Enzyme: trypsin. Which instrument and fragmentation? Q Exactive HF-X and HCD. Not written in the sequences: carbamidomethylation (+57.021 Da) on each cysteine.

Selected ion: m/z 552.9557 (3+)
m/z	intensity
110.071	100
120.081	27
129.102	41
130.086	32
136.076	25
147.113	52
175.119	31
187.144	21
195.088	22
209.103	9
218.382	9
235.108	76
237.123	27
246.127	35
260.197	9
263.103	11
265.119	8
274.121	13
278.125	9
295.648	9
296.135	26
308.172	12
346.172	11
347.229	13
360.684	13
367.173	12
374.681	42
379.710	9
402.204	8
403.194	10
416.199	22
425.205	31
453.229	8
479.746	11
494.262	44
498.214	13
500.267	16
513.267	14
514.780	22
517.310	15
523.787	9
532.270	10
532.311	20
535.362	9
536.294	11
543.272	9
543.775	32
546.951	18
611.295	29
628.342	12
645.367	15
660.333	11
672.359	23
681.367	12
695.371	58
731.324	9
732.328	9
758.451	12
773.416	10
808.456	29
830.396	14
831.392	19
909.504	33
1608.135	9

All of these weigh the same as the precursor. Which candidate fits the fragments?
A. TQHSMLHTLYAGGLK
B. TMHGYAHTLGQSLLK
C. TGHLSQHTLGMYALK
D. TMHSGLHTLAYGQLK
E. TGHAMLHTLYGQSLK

Answer: E (TGHAMLHTLYGQSLK).

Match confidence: 99%
Assignments:
110.071 H immonium
129.102 y1-H2O
130.086 y1-NH3
136.076 Y immonium
147.113 y1
195.088 internal GH
209.103 internal HA
260.197 y2
278.125 b3-H2O
296.135 b3
347.229 y3
367.173 b4
374.681 b7++
416.199 b8-H2O++
425.205 b8++
453.229 internal HAML
498.214 b5
500.267 y13+++
514.780 y9-H2O++
523.787 y9++
532.311 y5
546.951 precursor-H2O+++
611.295 b6
672.359 y12-H2O++
681.367 y12++
695.371 y6
808.456 y7
831.392 b8-H2O
909.504 y8